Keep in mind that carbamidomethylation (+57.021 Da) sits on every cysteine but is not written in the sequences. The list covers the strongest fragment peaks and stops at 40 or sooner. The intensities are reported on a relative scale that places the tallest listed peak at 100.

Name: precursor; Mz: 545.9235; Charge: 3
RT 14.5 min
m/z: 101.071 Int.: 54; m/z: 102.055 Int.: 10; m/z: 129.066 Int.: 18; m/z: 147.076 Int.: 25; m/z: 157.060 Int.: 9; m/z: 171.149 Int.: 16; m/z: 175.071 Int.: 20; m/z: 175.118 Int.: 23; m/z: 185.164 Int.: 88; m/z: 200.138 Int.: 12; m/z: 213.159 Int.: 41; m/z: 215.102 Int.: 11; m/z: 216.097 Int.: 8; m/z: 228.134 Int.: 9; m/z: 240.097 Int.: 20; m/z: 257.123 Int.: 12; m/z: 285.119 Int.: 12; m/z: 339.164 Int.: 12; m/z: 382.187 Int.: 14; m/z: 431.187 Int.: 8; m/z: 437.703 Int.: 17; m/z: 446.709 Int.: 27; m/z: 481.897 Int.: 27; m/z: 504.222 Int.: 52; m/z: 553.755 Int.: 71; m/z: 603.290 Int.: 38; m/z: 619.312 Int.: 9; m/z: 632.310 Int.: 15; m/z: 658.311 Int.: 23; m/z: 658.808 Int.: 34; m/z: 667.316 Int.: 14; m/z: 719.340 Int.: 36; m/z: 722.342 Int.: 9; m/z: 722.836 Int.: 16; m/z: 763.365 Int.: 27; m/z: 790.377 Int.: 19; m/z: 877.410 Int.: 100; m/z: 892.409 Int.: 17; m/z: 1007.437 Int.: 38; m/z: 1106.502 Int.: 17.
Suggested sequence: SSQQVVDEGSNSKDR (confident, 99%)
PTMs: none
Formula: C63H106N22O29
Monoisotopic mass: 1634.7496 Da
Share of listed intensity explained: 62%
Backbone bonds with an ion: 9 of 14
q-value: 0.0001
Protein: EDR1/CTR1/ARMC3-like peptidase-like domain-containing protein (AXG93_1865s1260, A0A176WG91)
Protein positions: 623-637
Taxon: Marchantia polymorpha
Order not shown by the fragments: G9-S10, N11-D14
Assigned peaks: 101.071 = imm(Q), 102.055 = imm(E), 147.076 = a2, 157.060 = b2-18, 175.071 = b2, 175.118 = y1, 200.138 = internal QV-28, 215.102 = internal VD, 216.097 = internal SQ, 228.134 = internal QV, 257.123 = internal QQ, 285.119 = b3-18, 382.187 = y7^2+, 431.187 = b4, 437.703 = y8-18^2+, 446.709 = y8^2+, 504.222 = y9^2+, 553.755 = y10^2+, 603.290 = y11^2+, 619.312 = y5, 658.311 = y12-18^2+, 658.808 = y12-17^2+, 667.316 = y12^2+, 722.342 = y13-18^2+, 722.836 = y13-17^2+, 763.365 = y7, 892.409 = y8, 1007.437 = y9, 1106.502 = y10
Another precursor seems to contribute: VLSASSNQGAR [z=2] - 213.159 = b2, 632.310 = y6, 719.340 = y7, 790.377 = y8, 877.410 = y9

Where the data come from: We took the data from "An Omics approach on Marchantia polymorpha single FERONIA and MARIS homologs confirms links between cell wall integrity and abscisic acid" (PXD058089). Taxonomy: Marchantia polymorpha. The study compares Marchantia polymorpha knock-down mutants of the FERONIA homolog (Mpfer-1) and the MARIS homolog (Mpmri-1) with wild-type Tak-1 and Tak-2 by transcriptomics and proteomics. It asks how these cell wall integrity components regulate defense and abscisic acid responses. The sample: run type: fraction series; material: thallus with rhizoids; pooled conditions: Tak-1, Tak-2, Mpfer-1, Mpmri-1; extract: strong cation exchange fractionation; fraction: SCX fraction 5. Peptides were generated by digestion with trypsin. Fragmentation: HCD; instrument: Q Exactive Plus.